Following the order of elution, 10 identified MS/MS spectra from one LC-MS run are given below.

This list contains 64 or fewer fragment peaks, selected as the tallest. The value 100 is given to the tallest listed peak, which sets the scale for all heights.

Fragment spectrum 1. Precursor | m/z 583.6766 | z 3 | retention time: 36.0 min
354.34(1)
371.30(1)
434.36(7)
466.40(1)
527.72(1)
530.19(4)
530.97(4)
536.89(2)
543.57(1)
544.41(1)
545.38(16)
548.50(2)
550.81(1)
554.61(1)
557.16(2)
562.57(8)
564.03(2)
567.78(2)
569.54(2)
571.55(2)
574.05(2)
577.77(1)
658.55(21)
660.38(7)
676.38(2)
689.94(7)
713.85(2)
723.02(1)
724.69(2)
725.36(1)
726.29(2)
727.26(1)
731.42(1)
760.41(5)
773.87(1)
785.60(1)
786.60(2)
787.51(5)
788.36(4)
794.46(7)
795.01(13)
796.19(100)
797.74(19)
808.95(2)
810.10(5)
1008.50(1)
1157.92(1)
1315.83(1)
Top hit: (tmtpro)-EPEASQK(tmtpro)PVR (prob. 0.99)
Calculated monoisotopic mass: 1748.0078 Da; Mass error: +0.1 ppm; Source protein: Protein 4.1 (Epb41, P48193)
Labelled peaks: 545.38 -> y7++, 658.55 -> y9++ +PE, 434.36 -> b1 +(tmtpro)-E, 660.38 -> b3 +PE, 689.94 -> b7++

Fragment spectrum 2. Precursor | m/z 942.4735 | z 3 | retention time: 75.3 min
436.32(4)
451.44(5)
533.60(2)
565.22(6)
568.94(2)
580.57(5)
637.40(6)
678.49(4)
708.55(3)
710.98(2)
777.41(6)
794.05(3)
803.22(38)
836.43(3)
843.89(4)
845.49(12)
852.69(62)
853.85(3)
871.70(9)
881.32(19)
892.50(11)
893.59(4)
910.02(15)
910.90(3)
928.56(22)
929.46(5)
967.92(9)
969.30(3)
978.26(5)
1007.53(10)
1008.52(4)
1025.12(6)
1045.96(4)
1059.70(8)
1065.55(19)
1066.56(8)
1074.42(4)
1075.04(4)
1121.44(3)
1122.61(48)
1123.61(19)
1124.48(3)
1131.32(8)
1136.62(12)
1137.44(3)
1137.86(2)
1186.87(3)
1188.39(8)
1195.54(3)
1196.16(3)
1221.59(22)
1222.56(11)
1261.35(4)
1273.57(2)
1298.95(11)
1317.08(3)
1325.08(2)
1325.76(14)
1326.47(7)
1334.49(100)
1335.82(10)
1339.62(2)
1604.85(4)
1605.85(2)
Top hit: (tmtpro)-MEIVDDDVPSFHAHGYQEK(tmtpro) (prob. 0.99)
Calculated monoisotopic mass: 2824.3987 Da; Mass error: -0.0 ppm; Source protein: Beta-crystallin B2 (Crybb2, P62696)
Labelled peaks: 451.44 -> y1 +K(tmtpro), 708.55 -> y3 +QE, 928.56 -> y5 +GY, 1065.55 -> y6 +H, 1136.62 -> y7 +A, 1273.57 -> y8 +H, 637.40 -> y8++, 1604.85 -> y11 +PSF, 803.22 -> y11++, 852.69 -> y12++ +V, 910.02 -> y13++ +D, 967.92 -> y14++ +D, 1025.12 -> y15++ +D, 1131.32 -> y17++ +IV, 1195.54 -> y18++ +E, 436.32 -> b1 +(tmtpro)-M, 565.22 -> b2 +E, 678.49 -> b3 +I, 892.50 -> b5 +VD, 1007.53 -> b6 +D, 1122.61 -> b7 +D, 1221.59 -> b8 +V, 845.49 -> b12++, 881.32 -> b13++ +A, 1059.70 -> b16++ +HGY, 1188.39 -> b18++ +QE, 836.43 -> b12-H2O++, 871.70 -> y4 or b13-H2O++, 893.59 -> b5 13C, 929.46 -> y5 13C, 1008.52 -> b6 13C, 1066.56 -> y6 13C, 1137.44 -> y7 13C, 1222.56 -> b8 13C, 1605.85 -> y11 13C

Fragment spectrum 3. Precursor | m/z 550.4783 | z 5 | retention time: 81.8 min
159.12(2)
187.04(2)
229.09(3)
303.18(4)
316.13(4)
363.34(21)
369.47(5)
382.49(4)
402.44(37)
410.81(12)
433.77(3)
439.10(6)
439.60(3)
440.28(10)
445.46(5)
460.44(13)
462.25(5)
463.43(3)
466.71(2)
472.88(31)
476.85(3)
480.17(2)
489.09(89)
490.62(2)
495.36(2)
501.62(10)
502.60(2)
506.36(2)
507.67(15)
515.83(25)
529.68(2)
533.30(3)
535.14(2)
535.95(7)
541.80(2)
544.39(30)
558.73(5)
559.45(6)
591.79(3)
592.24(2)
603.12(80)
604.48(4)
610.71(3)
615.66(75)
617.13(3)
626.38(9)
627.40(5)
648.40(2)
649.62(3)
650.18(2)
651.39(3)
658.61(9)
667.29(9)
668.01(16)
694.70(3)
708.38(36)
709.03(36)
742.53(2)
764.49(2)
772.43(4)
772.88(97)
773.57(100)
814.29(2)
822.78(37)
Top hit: (tmtpro)-YPGDHELLWEVEGVGHWHQR (prob. 0.99)
Calculated monoisotopic mass: 2747.3529 Da; Mass error: +0.8 ppm; Source protein: Soluble lamin-associated protein of 75 kDa (Fam169a, Q5XG69)
Labelled peaks: 303.18 -> y2 +QR, 440.28 -> y3 +H, 626.38 -> y4 +W, 410.81 -> y6++ +GH, 460.44 -> y7++ +V, 489.09 -> y8++ +G, 603.12 -> y10++ +VE, 402.44 -> y10+++, 667.29 -> y11++ +E, 507.67 -> y12+++ +W, 615.66 -> b8++, 772.88 -> b10++ +WE, 822.78 -> b11++ +V, 658.61 -> y11-H2O++, 708.38 -> b9++ or b16+++, 159.12 -> imm. W, 627.40 -> y4 13C

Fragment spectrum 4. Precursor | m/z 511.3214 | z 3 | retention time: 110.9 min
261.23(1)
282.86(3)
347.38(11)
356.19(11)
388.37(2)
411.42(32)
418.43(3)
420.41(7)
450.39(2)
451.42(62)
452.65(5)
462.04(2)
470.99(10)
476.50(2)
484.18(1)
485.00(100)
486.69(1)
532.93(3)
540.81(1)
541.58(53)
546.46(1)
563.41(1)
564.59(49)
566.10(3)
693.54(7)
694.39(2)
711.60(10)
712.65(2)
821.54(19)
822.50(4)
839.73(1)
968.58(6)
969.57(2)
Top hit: (tmtpro)-LFQQFLK(tmtpro) (prob. 0.99)
Calculated monoisotopic mass: 1530.9419 Da; Mass error: +0.3 ppm; Source protein: Rhodopsin kinase GRK1 (Grk1, Q9WVL4)
Labelled peaks: 451.42 -> y1 +K(tmtpro), 564.59 -> y2 +L, 282.86 -> y2++, 711.60 -> y3 +F, 356.19 -> y3++, 420.41 -> y4++ +Q, 418.43 -> b1 +(tmtpro)-L, 821.54 -> b4 +FQQ, 411.42 -> b4++, 968.58 -> b5 +F, 541.58 -> b6++ +L, 347.38 -> b3++ or y3-H2O++, 712.65 -> y3 13C, 822.50 -> b4 13C, 969.57 -> b5 13C

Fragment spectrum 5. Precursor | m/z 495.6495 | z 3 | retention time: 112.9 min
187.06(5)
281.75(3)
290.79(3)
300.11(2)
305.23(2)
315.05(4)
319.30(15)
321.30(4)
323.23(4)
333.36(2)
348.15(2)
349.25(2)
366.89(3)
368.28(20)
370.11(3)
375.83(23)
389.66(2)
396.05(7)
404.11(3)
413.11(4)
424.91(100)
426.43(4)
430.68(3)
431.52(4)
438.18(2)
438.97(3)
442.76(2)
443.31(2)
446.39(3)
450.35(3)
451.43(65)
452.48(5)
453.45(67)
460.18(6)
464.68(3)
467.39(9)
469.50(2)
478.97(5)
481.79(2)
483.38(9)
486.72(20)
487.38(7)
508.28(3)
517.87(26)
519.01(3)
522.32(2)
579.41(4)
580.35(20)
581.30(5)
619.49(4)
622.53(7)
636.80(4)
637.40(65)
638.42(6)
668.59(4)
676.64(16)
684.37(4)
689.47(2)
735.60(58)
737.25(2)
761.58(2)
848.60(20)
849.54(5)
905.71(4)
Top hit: (tmtpro)-LGFLLGEK(tmtpro) (prob. 0.90) or (tmtpro)-GLFIIDAK(tmtpro) (prob. 0.05)
The evidence is split between these peptides.
Calculated monoisotopic mass: 1483.9259 Da; Mass error: +0.5 ppm; Source protein: Protein TANC2 (Tanc2, A2A690)
Labelled peaks (first sequence): 451.43 -> y1 +K(tmtpro), 580.35 -> y2 +E, 637.40 -> y3 +G, 319.30 -> y3++, 375.83 -> y4++ +L, 622.53 -> b3 +(tmtpro)-LGF, 735.60 -> b4 +L, 368.28 -> b4++, 848.60 -> b5 +L, 424.91 -> b5++, 905.71 -> b6 +G, 453.45 -> b6++, 517.87 -> b7++ +E, 619.49 -> y3-H2O, 452.48 -> y1 13C, 581.30 -> y2 13C, 638.42 -> y3 13C, 849.54 -> b5 13C

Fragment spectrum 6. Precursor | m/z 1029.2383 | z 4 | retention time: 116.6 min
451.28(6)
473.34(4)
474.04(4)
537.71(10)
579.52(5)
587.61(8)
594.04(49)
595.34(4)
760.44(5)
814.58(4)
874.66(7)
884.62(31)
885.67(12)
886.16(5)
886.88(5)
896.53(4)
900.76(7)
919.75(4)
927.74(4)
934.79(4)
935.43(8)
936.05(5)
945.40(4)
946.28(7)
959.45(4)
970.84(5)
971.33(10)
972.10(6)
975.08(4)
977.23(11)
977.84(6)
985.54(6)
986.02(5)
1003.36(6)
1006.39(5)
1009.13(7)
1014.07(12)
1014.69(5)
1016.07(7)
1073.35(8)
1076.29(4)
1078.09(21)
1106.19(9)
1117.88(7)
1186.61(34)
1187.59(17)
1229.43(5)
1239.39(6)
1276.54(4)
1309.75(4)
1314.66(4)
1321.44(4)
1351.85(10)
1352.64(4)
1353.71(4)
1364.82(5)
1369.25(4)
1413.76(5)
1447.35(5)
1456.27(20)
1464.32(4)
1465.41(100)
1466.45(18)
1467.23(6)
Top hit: (tmtpro)-DPDQGGAQIPEPC(cam)GTGDPGSAEASGTQDTEPSLWLLR (prob. 0.90)
Calculated monoisotopic mass: 4112.9194 Da; Mass error: +1.1 ppm; Source protein: Cyclic nucleotide-gated channel beta-1 (Cngb1, E1AZ71)
Labelled peaks: 587.61 -> y4, 884.62 -> y7 +PSL, 1351.85 -> y26++, 760.44 -> b4, 874.66 -> b6 +GG, 537.71 -> b8++ +AQ, 1186.61 -> b9 +I, 594.04 -> b9++, 885.67 -> y7 13C, 1187.59 -> b9 13C

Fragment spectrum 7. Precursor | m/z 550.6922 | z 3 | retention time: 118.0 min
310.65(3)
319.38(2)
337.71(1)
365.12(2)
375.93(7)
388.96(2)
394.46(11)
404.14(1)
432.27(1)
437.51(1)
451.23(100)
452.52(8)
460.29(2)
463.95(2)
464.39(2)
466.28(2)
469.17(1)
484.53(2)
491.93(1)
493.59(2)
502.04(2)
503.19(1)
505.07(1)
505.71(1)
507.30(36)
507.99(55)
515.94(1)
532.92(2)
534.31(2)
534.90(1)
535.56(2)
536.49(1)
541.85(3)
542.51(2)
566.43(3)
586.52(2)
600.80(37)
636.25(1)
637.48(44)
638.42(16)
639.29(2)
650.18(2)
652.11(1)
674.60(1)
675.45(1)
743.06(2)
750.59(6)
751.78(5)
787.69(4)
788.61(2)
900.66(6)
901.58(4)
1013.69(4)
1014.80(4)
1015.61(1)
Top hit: (tmtpro)-QIQLLLWK(tmtpro) (prob. 0.95)
Calculated monoisotopic mass: 1649.0525 Da; Mass error: +1.3 ppm
Labelled peaks: 637.48 -> y2 +WK(tmtpro), 750.59 -> y3 +L, 375.93 -> y3++, 787.69 -> b4, 394.46 -> b4++, 900.66 -> b5 +L, 1013.69 -> b6 +L, 507.30 -> b6++, 600.80 -> b7++ +W, 451.23 -> b5++ or y1, 638.42 -> y2 13C, 788.61 -> b4 13C, 901.58 -> b5 13C

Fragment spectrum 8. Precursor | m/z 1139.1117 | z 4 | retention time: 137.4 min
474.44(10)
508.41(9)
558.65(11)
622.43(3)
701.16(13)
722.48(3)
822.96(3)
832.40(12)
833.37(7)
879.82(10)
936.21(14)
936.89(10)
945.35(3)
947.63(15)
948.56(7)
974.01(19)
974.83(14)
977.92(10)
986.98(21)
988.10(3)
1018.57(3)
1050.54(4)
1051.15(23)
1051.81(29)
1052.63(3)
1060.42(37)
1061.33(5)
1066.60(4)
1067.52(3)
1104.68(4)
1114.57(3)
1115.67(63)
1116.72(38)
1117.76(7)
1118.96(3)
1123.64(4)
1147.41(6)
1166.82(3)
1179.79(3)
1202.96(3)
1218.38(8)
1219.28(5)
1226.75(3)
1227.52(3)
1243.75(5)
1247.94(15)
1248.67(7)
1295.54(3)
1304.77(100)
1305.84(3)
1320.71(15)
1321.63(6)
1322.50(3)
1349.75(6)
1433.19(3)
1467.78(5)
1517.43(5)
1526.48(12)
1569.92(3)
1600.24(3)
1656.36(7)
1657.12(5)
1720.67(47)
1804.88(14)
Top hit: (tmtpro)-K(tmtpro)LGDNTYPFLLTFPDYLPC(cam)SVM(ox)LQPAPQDVGK(tmtpro) (prob. 0.90)
Calculated monoisotopic mass: 4552.4208 Da; Mass error: -0.7 ppm; Source protein: S-arrestin (Sag, P20443)
Labelled peaks: 508.41 -> y2 +GK(tmtpro), 722.48 -> y4 +DV, 947.63 -> y6 +PQ, 474.44 -> y6++, 1018.57 -> y7 +A, 1115.67 -> y8 +P, 558.65 -> y8++, 1243.75 -> y9 +Q, 622.43 -> y9++, 974.01 -> y15++, 1218.38 -> y19++, 701.16 -> b7++, 936.21 -> b11++, 986.98 -> b12++ +T, 1060.42 -> b13++ +F, 1247.94 -> b16++ +PDY, 1226.75 -> y9-NH3, 1051.15 -> b13-H2O++, 879.82 -> b10++ or a3, 948.56 -> y6 13C, 1116.72 -> y8 13C

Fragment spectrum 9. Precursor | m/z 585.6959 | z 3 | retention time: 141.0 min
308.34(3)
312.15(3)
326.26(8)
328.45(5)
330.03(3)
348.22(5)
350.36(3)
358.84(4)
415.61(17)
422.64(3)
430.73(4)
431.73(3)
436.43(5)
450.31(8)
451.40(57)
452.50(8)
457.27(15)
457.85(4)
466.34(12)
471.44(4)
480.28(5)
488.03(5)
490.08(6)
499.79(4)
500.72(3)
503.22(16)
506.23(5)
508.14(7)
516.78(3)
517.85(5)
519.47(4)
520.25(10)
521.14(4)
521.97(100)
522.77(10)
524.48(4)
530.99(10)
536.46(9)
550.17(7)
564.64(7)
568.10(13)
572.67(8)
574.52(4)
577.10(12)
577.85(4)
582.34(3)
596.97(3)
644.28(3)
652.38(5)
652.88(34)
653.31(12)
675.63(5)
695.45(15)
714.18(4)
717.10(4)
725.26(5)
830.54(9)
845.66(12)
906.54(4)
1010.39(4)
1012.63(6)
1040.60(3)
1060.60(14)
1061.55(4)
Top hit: (tmtpro)-WIIITELMK(tmtpro) (prob. 0.98)
Calculated monoisotopic mass: 1754.0661 Da; Mass error: -0.2 ppm
Labelled peaks: 451.40 -> y1 +K(tmtpro), 582.34 -> y2 +M, 695.45 -> y3 +L, 520.25 -> y6++ +ITE, 830.54 -> b4, 415.61 -> b4++, 466.34 -> b5++ +T, 1060.60 -> b6 +E, 530.99 -> b6++, 652.88 -> b8++ +LM, 457.27 -> b5-H2O++, 521.97 -> b6-H2O++, 452.50 -> y1 13C, 1061.55 -> b6 13C

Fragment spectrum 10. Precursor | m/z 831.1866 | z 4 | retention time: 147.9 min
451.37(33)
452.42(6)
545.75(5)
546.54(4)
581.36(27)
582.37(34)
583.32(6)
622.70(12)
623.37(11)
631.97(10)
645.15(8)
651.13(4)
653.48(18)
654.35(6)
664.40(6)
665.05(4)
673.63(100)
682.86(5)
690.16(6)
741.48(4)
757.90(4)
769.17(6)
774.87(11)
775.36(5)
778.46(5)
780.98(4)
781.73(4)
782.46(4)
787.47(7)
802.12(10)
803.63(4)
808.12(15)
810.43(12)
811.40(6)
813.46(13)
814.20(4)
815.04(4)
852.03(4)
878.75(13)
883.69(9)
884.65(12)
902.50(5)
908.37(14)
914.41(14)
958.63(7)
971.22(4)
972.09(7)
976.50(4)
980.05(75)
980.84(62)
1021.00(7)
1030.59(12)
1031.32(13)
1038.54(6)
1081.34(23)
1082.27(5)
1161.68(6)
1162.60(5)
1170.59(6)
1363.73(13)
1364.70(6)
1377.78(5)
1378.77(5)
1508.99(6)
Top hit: (tmtpro)-VYMDYNATTPLEPEVIQAVTEAMK(tmtpro) (prob. 0.99)
Calculated monoisotopic mass: 3320.7169 Da; Mass error: +0.1 ppm; Source protein: Selenocysteine lyase (Scly, Q9JLI6)
Labelled peaks: 451.37 -> y1 +K(tmtpro), 582.37 -> y2 +M, 653.48 -> y3 +A, 782.46 -> y4 +E, 883.69 -> y5 +T, 810.43 -> y12++, 980.05 -> y15++ +PLE, 1030.59 -> y16++ +T, 1081.34 -> y17++ +T, 813.46 -> b4, 976.50 -> b5 +Y, 581.36 -> b7++ +NA, 631.97 -> b8++ +T, 1363.73 -> b9 +T, 852.03 -> b12++ +PLE, 1170.59 -> b18++, 452.42 -> y1 13C, 583.32 -> y2 13C, 654.35 -> y3 13C, 1364.70 -> b9 13C

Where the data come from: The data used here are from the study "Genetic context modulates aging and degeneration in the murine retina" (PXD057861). Sample origin: Mus musculus. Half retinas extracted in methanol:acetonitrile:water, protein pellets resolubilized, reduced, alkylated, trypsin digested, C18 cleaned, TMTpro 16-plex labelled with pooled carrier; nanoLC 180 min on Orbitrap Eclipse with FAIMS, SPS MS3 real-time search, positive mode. Recorded for this sample: material: retina; mixed conditions: nine mouse strains at 4, 12 and 18 months, both sexes, plus pooled carrier channel. The protease used was trypsin. Measured on Orbitrap Eclipse (CID). Expect fragment mass errors of up to 0.5 m/z.